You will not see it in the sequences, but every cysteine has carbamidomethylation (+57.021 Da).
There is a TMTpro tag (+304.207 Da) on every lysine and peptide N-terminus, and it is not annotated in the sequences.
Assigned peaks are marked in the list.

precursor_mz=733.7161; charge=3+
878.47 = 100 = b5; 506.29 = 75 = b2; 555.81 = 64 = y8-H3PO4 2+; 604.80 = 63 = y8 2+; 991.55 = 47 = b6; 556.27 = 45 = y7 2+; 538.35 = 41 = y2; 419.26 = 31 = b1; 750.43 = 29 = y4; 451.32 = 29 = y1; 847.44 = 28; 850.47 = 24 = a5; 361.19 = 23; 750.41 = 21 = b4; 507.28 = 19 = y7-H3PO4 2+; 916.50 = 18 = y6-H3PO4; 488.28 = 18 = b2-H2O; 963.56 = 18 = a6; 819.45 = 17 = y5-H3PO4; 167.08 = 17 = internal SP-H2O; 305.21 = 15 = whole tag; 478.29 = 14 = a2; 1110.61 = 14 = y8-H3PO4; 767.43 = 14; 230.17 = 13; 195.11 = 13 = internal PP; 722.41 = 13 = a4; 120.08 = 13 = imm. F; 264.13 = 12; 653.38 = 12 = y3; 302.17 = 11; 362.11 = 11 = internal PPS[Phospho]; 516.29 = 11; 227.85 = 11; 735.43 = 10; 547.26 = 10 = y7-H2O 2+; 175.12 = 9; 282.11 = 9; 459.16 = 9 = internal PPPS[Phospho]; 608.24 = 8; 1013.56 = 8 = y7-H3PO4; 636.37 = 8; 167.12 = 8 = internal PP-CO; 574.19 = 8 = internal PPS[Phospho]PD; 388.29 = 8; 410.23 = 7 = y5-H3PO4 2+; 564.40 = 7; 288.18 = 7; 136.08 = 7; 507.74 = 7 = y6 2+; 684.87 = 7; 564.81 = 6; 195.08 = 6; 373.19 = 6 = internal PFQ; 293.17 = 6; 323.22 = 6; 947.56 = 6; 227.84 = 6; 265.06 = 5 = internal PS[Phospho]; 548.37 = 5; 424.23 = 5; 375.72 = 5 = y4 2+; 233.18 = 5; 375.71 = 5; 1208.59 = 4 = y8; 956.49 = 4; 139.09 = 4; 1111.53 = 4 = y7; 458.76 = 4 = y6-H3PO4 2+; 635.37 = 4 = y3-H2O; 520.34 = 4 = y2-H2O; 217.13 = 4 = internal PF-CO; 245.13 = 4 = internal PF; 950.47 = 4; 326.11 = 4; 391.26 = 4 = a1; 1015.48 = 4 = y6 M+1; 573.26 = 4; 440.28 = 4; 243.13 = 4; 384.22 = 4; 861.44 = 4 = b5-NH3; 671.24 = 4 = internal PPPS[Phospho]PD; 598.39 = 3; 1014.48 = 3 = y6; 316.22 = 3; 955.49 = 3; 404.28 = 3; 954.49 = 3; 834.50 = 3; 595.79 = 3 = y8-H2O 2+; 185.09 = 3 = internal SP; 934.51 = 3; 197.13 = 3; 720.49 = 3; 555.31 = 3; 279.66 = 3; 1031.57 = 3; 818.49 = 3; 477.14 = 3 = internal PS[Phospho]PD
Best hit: NSPFQIPPPS[Phospho]PDSK
Match probability: 0.99
PTMs: phosphorylation on S10
Calculated monoisotopic mass: 2198.1270 Da
Error: -0.2 ppm
Share of listed intensity explained: 73%
Backbone bonds with an ion: 11 of 13
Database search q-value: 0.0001
Species: Homo sapiens
Order not shown by the fragments: P3-F4, P9-S10

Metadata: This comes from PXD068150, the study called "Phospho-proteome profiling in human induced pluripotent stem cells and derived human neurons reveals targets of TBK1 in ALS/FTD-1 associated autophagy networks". Organism(s): Homo sapiens. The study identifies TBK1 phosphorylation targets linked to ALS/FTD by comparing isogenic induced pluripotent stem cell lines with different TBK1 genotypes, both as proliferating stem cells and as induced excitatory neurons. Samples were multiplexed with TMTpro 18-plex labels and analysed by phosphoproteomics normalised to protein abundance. Recorded for this sample: method: TMTpro 18-plex, Orbitrap HCD MS2. The digest was prepared with trypsin. Which fragmentation method? HCD.